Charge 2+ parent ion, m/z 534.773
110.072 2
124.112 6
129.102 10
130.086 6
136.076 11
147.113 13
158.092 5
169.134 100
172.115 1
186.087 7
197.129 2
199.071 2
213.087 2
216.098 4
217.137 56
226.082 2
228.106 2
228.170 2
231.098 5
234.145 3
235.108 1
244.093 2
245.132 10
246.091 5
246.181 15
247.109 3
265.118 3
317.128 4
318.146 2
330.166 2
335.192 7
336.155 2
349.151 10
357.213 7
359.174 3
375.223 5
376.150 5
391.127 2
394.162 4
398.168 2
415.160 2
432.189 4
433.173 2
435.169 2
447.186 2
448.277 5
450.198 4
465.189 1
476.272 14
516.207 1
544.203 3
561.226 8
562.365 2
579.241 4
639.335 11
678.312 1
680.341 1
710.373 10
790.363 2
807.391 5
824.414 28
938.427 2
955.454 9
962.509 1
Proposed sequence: LMNAYTEVK
Posterior probability: 99%
Chemical formula: C47H77N11O15S | Calculated mass: 1067.5321 Da | Intensity explained: 61% | Measured neutral mass: 1067.531 Da | Order not fixed by the main ion series: none
Interpreted peaks: 217.137 -> a2 | 824.414 -> y7 | 246.181 -> y2 | 476.272 -> y4 | 147.113 -> y1 | 639.335 -> y5 | 136.076 -> Y immonium | 710.373 -> y6 | 129.102 -> y1-H2O | 245.132 -> b2 | 349.151 -> int(NAY) | 955.454 -> y8 | 357.213 -> y3-H2O | 186.087 -> int(NA) | 130.086 -> y1-NH3 | 375.223 -> y3 | 158.092 -> int(NA-CO) | 807.391 -> y7-NH3 | 231.098 -> int(TE) | 246.091 -> int(MN) | 376.150 -> int(YTE-H2O) | 394.162 -> int(YTE) | 450.198 -> int(NAYT) | 317.128 -> int(MNA) | 359.174 -> b3 | 265.118 -> int(YT) | 247.109 -> int(YT-H2O) | 330.166 -> int(TEV) | 938.427 -> y8-NH3 | 318.146 -> int(AYT-H2O) | 336.155 -> int(AYT) | 228.170 -> y2-H2O | 213.087 -> int(TE-H2O) | 235.108 -> int(AY)

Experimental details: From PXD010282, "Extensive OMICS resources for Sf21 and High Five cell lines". Organisms in this study: Spodoptera frugiperda and Trichoplusia ni. Sample details: strain: Sf21; material: cells; extract: tryptic peptides, high pH reversed-phase prefractionated; method: MaxQuant Andromeda peak list, HCD FTMS. Digestion of the proteins employed trypsin. Multiply charged fragments may be listed at their singly charged m/z, since the data were charge-deconvoluted.